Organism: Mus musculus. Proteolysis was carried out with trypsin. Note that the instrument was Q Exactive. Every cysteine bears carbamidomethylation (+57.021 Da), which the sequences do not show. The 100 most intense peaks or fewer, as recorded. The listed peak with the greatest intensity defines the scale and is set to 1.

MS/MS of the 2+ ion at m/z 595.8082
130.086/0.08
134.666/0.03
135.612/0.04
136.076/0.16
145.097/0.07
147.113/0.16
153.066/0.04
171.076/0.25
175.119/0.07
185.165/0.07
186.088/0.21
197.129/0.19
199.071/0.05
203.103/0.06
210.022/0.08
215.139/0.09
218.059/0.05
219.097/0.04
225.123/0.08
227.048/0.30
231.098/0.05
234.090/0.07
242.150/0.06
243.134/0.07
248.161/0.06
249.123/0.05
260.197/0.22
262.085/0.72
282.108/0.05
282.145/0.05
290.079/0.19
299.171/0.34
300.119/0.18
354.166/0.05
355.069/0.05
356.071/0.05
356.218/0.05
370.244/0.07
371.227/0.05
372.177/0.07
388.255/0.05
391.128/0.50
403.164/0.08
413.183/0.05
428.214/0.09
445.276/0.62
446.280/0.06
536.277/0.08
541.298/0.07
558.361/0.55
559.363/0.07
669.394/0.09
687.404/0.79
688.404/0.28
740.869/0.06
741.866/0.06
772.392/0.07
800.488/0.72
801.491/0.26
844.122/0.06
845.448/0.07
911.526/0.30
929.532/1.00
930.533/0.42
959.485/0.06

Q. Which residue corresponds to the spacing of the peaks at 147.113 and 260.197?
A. The interval measures 113.084 and matches leucine or isoleucine (L/I), residue mass 113.084.

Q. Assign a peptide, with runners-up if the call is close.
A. TCEIEIGQLK
Est. probability: 99%

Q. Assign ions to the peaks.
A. 130.086 -> y1-NH3, 147.113 -> y1, 186.088 -> int GQ, 215.139 -> int EI-CO, 225.123 -> int EI-H2O, 234.090 -> a2, 242.150 -> int QL, 243.134 -> int EI, 260.197 -> y2, 262.085 -> b2, 290.079 -> int CE, 299.171 -> int IGQ, 354.166 -> int EIE-H2O, 356.218 -> int IEI, 370.244 -> y3-H2O, 371.227 -> y3-NH3, 372.177 -> int EIE, 388.255 -> y3, 391.128 -> b3, 403.164 -> int CEI, 428.214 -> int EIGQ, 445.276 -> y4, 446.280 -> y4 iso1, 536.277 -> y9-H2O^2, 558.361 -> y5, 559.363 -> y5 iso1, 669.394 -> y6-H2O, 687.404 -> y6, 688.404 -> y6 iso1, 800.488 -> y7, 801.491 -> y7 iso1, 911.526 -> y8-H2O, 929.532 -> y8, 930.533 -> y8 iso1